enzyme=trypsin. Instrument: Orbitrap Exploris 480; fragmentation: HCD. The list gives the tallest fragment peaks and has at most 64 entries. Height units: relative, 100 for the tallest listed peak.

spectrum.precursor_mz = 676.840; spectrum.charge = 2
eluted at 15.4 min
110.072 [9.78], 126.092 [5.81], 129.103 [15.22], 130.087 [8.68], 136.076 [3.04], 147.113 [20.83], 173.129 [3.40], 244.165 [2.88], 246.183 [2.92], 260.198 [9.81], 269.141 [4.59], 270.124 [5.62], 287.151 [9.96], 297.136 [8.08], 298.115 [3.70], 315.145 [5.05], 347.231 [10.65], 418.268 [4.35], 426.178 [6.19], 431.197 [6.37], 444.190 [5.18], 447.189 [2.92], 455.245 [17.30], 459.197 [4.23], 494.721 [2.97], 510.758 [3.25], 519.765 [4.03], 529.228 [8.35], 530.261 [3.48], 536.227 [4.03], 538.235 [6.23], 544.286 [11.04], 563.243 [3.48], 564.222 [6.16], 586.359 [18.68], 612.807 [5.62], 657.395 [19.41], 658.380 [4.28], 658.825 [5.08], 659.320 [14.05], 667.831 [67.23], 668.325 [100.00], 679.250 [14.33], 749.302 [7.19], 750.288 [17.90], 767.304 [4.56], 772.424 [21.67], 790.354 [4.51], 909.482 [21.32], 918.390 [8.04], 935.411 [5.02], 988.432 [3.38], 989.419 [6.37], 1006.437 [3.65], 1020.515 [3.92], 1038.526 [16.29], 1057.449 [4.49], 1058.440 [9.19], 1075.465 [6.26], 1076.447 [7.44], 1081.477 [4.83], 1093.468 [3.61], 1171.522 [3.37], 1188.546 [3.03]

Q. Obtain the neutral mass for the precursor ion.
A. Computed: 1351.665 Da. Method: (m/z − 1.00728) × 2.

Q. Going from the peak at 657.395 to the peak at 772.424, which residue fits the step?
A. The two peaks differ by 115.029; this matches aspartate (D), residue mass 115.027.

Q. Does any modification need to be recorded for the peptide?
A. No reportable modification.

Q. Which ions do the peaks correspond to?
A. 147.113 [y1], 260.198 [y2], 347.231 [y3], 418.268 [y4], 586.359 [y6], 657.395 [y7], 772.424 [y8], 909.482 [y9], 455.245 [y9(2+)], 1038.526 [y10], 519.765 [y10(2+)], 612.807 [y11(2+)], 315.145 [b2], 444.190 [b3], 935.411 [b8], 1006.437 [b9], 1093.468 [b10], 129.103 [y1-H2O], 130.087 [y1-NH3], 1020.515 [y10-H2O], 510.758 [y10-H2O(2+)], 297.136 [b2-H2O], 426.178 [b3-H2O], 563.243 [b4-H2O], 564.222 [b4-NH3], 679.250 [b5-NH3], 749.302 [b6-H2O], 750.288 [b6-NH3], 459.197 [b8-H2O(2+)], 988.432 [b9-H2O], 989.419 [b9-NH3], 494.721 [b9-H2O(2+)], 1075.465 [b10-H2O], 1076.447 [b10-NH3], 538.235 [b10-H2O(2+)], 1188.546 [b11-H2O], 287.151 [a2], 667.831 [prec-H2O(2+)], 668.325 [prec-NH3(2+)], 110.072 [Imm-H]

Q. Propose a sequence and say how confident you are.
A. QWEHDAPAASLK, 0.99

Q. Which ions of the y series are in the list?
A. y1, y2, y3, y4, y6, y7, y8, y9, y10 and y11.

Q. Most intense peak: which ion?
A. Identity of m/z 668.325: prec-NH3(2+) - the whole peptide after loss of ammonia.